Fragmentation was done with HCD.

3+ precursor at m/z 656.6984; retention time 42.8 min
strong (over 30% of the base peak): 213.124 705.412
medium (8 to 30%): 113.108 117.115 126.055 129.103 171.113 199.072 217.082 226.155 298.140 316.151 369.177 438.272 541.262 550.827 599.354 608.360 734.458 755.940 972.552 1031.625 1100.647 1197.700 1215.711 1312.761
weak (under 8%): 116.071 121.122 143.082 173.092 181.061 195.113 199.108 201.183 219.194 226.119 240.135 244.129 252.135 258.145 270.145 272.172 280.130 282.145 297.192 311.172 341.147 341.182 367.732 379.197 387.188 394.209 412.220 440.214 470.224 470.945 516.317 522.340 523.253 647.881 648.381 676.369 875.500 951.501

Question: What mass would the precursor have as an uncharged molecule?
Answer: 1967.073 Da, which is the difference m/z − 1.00728 multiplied by 3.

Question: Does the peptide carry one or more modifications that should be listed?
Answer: No, none.

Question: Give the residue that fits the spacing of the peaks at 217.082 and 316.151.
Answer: Spacing 99.069 -> valine (V), residue mass 99.068.

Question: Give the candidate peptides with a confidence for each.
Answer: ESVAATPPPSPSLPAKPKPP, 99%

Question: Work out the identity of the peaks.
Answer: y1 at 116.07 | y2 at 213.12 | y3++ at 171.11 | y4 at 438.27 | y7 at 734.46 | y7++ at 367.73 | y10 at 1031.63 | y10++ at 516.32 | y12 at 1215.71 | y12++ at 608.36 | y13 at 1312.76 | y14++ at 705.41 | y15++ at 755.94 | b2 at 217.08 | b3 at 316.15 | b4 at 387.19 | y2-H2O at 195.11 | y11-H2O at 1100.65 | y11-H2O++ at 550.83 | y12-H2O at 1197.70 | y12-H2O++ at 599.35 | y13-H2O++ at 647.88 | b2-H2O at 199.07 | b3-H2O at 298.14 | b4-H2O at 369.18 | b5-H2O at 440.21 | b6-H2O at 541.26 | int. AA at 143.08 | int. AT at 173.09 | int. TP at 199.11 | int. AAT-H2O at 226.12 | int. KP at 226.16 | int. SVA-H2O at 240.14 | int. AAT at 244.13 | int. ATP-H2O at 252.14 | int. SVA at 258.15 | int. ATP at 270.15 | int. PPS at 282.15 | int. PAK at 297.19 | int. AATP at 341.18 | int. PPPS at 379.20 | int. PAKPK at 522.34 | y13-H2O++ isotope at 648.38

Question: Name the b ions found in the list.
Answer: b2, b3 and b4.

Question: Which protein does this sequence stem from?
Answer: Low-density lipoprotein receptor-related protein 2 (LRP2, P98164), residues 4607 to 4626.

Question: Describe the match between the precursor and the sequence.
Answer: Theoretical m/z 656.6982; mass error +0.3 ppm.